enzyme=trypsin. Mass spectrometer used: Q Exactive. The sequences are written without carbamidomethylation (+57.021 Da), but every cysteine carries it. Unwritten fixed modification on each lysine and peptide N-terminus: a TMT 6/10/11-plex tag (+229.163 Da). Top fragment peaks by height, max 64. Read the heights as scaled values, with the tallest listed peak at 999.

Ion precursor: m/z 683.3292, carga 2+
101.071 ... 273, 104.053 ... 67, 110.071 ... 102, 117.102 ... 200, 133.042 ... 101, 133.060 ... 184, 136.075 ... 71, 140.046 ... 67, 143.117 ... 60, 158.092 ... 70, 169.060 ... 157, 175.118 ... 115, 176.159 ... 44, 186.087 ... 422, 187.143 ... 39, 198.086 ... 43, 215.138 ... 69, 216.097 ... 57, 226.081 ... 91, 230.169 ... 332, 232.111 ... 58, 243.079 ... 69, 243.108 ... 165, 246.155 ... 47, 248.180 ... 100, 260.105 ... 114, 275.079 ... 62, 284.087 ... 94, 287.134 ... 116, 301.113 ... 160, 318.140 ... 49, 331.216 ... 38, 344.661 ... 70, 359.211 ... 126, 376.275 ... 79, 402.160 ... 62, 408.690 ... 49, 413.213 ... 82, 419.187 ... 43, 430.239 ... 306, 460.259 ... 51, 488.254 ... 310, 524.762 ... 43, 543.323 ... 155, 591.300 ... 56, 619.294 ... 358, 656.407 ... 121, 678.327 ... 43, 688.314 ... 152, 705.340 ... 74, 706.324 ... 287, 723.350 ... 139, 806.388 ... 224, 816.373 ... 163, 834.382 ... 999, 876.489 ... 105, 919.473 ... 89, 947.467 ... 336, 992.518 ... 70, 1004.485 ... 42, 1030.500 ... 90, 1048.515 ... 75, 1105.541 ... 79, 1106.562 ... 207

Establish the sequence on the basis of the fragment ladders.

The 2+ precursor at m/z 683.3292 corresponds to a neutral mass of 1364.644 Da.

y ions, from the C-terminus, starting at water plus a proton (19.018):
y1 133.060: +114.042 = N
y3 318.140: +185.080 = a gap that may be A + N, or G + Q (this step gives no order)
y4 419.187: +101.047 = T
Mass difference, last y ion to MH+: 946.46 = residues left unassigned

b series (read from the N-terminus; start 1.007, a proton):
b1 359.211: +358.204 = E with the terminal +229.16
b2 488.254: +129.043 = E
b3 619.294: +131.040 = M
b4 706.324: +87.030 = S
b5 834.382: +128.058 = Q
b6 947.467: +113.085 = L/I
b7 1048.515: +101.048 = T
b8 1105.541: +57.026 = G
Remainder from the last b ion to MH+ minus water: 242.10 = a gap that may be N + Q (this step gives no order)

The complement of y 133.060 lies 128.06 from b 1105.541: Q

Match: EEMSQLTGQN, calculated mass 1364.644 Da. The mass differences alone cannot distinguish L from I.

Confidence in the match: firm, 99%
What each peak is: 101.071 imm(Q), 104.053 imm(M), 133.060 y1, 158.092 int. GQ-CO, 186.087 int. GQ, 187.143 int. LT-CO, 198.086 int. SQ-H2O, 215.138 int. LT, 216.097 int. SQ, 230.169 tag ion, 243.108 y2-H2O, 287.134 int. TGQ, 301.113 y3-NH3, 318.140 y3, 331.216 a1, 359.211 b1, 402.160 y4-NH3, 419.187 y4, 460.259 a2, 488.254 b2, 591.300 a3, 619.294 b3, 678.327 a4, 688.314 b4-H2O, 706.324 b4, 806.388 a5, 816.373 b5-H2O, 834.382 b5, 919.473 a6, 947.467 b6, 1030.500 b7-H2O, 1048.515 b7, 1105.541 b8